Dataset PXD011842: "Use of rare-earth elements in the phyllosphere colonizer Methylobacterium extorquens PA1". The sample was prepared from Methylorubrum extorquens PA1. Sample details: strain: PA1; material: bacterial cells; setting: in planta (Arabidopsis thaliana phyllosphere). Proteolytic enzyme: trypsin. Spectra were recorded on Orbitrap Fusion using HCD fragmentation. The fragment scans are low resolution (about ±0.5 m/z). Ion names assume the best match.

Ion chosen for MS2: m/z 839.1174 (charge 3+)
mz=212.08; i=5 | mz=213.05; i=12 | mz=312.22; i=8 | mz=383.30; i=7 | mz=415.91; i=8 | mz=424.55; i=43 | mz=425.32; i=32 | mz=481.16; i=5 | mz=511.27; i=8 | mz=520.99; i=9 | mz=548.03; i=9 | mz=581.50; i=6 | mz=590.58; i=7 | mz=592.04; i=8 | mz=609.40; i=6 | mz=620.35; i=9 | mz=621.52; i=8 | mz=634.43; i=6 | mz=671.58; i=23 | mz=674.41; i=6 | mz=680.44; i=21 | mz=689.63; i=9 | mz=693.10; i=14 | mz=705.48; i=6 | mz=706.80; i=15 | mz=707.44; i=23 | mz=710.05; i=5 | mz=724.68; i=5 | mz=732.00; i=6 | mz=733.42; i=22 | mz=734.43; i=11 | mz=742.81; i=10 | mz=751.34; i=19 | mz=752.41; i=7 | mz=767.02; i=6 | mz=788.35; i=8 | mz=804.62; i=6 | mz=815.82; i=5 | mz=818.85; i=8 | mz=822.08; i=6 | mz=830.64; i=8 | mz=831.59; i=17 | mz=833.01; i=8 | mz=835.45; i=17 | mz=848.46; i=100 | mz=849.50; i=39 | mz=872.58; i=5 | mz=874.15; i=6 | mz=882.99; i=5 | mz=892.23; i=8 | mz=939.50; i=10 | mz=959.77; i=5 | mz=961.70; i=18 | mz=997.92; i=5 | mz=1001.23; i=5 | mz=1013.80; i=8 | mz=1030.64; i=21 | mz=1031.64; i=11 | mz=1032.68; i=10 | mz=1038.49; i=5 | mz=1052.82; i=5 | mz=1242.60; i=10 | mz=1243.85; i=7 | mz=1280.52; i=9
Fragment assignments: 751.34 (y7) | 848.46 (y8) | 961.70 (y9) | 892.23 (y18(2+)) | 634.43 (b5) | 1030.64 (b9) | 1242.60 (b11) | 671.58 (b12(2+)) | 706.80 (b13(2+)) | 742.81 (b14(2+)) | 620.35 (y5-NH3) | 831.59 (y8-NH3) | 874.15 (b17-H2O(2+)) | 705.48 (a6) | 415.91 (b7(2+) or y8-H2O(2+)) | 733.42 (b6 or y7-H2O) | 752.41 (y7 13C) | 849.50 (y8 13C) | 1031.64 (b9 13C)
Possible peptides:
- LPEFFVPSLPDVAAAIPGGPDLHR | probable, 90%
Modifications: none
Molecular formula: C118H179N29O32
Precursor mass error: +1.3 ppm
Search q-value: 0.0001
Organism: Methylorubrum extorquens
Neutral mass: 2514.330 Da
Order not fixed by the main ion series: L1-F5, P7-L9, P10-D11, G18-R24